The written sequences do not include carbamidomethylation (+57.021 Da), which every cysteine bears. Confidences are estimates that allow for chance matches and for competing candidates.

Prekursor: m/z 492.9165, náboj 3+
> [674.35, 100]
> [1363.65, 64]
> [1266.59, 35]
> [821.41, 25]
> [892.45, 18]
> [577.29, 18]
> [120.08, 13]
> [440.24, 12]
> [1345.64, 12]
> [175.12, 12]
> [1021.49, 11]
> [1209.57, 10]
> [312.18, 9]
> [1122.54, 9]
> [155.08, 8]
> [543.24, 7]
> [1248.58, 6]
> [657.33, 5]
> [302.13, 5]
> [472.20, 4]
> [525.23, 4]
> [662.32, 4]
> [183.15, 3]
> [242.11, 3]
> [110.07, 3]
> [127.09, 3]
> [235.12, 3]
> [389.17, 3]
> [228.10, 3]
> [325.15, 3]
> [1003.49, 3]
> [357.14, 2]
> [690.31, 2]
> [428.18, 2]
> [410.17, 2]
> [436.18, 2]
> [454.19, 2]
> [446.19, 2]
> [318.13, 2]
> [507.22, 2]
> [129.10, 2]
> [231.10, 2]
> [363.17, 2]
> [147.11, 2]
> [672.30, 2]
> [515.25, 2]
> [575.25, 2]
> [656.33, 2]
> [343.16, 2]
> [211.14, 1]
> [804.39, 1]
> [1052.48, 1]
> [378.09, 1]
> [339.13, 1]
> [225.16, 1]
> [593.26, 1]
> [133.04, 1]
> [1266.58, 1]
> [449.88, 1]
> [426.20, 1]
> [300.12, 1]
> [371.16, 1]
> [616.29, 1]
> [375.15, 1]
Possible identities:
- IPGSTEAFPHQHR [99%]
Mods: none; Elemental formula: C65H97N21O19; Theoretical neutral mass: 1475.7270 Da; Cleavages seen: 12 of 12; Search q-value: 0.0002; Precursor neutral mass: 1475.728 Da; Residues whose order the peaks leave open: none
Labelled peaks: y5 (674.35); y12 (1363.65); y11 (1266.59); y6 (821.41); y7 (892.45); y4 (577.29); immonium F (120.08); y3 (440.24); y12-H2O (1345.64); y1 (175.12); y8 (1021.49); y10 (1209.57); y2 (312.18); y9 (1122.54); internal-PG (155.08); internal-PGSTEA (543.24); y11-H2O (1248.58); internal-TEA (302.13); internal-PGSTE (472.20); a2 (183.15); internal-PGS (242.11); immonium H (110.07); internal-PG-CO (127.09); internal-PH (235.12); internal-STEA (389.17); y8-H2O (1003.49); internal-STE (318.13); internal-TE (231.10); b7 (656.33); internal-PGST (343.16); b2 (211.14); y6-NH3 (804.39); internal-STE-H2O (300.12); internal-GSTE (375.15)

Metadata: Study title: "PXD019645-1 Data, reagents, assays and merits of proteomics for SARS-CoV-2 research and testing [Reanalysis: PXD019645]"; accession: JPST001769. Enzyme: trypsin. Tandem mass spectra were obtained on Orbitrap Fusion Lumos.